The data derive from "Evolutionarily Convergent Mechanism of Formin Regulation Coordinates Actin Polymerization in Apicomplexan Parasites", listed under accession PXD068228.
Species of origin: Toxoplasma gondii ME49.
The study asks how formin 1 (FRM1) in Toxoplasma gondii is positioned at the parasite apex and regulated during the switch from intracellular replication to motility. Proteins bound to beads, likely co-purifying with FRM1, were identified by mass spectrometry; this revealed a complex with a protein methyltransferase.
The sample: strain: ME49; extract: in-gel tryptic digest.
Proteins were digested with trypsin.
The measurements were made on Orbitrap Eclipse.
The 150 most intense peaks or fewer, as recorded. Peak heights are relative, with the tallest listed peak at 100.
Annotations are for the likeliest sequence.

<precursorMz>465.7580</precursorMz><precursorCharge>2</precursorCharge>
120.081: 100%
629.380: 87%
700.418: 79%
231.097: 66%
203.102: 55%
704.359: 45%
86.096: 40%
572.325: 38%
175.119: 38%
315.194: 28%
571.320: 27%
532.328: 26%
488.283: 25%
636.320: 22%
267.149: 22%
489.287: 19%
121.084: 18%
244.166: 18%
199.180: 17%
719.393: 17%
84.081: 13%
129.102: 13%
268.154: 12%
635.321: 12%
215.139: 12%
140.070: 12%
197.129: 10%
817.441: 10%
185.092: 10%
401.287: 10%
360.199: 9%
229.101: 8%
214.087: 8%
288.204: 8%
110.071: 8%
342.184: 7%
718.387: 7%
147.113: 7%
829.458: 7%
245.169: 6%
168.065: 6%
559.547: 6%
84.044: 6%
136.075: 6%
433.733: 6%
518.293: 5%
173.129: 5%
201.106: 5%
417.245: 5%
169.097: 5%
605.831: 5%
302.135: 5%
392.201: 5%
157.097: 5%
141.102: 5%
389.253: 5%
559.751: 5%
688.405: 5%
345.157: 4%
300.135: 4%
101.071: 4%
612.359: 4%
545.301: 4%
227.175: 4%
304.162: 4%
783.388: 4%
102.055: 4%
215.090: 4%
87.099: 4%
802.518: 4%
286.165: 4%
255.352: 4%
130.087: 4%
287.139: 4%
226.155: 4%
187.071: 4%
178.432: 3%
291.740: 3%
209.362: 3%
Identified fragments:
- 84.044: imm(E-H2O)
- 86.096: imm(L/I)
- 87.099: imm(L/I) iso1
- 102.055: imm(E)
- 141.102: int AP-CO
- 169.097: int AP
- 175.119: y1
- 201.106: int PM-CO
- 203.102: a2
- 229.101: int PM
- 231.097: b2
- 288.204: y2
- 300.135: int APM
- 302.135: b3
- 315.194: y5++
- 342.184: int PMI
- 401.287: y3
- 532.328: y4
- 612.359: y5-NH3
- 629.380: y5
- 700.418: y6
- 829.458: y7
Proposed peptides:
* TEAPMILR 99%
Molecular formula: C40H71N11O12S
Calculated monoisotopic mass: 929.5004 Da
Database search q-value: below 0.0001
Source protein: very-long-chain (3R)-3-hydroxyacyl-CoA dehydratase (TGME49_311290, A0A125YHT2)
Residues: 175-182
Species: Toxoplasma gondii
Observed mass: 929.501 Da
Residues the ladder does not order: none
Looks chimeric with: LLGEELTR, 2+, precursor 465.77. Ions: b2 227.175, y3 389.253, y4 518.293, y6 704.359, y7 817.441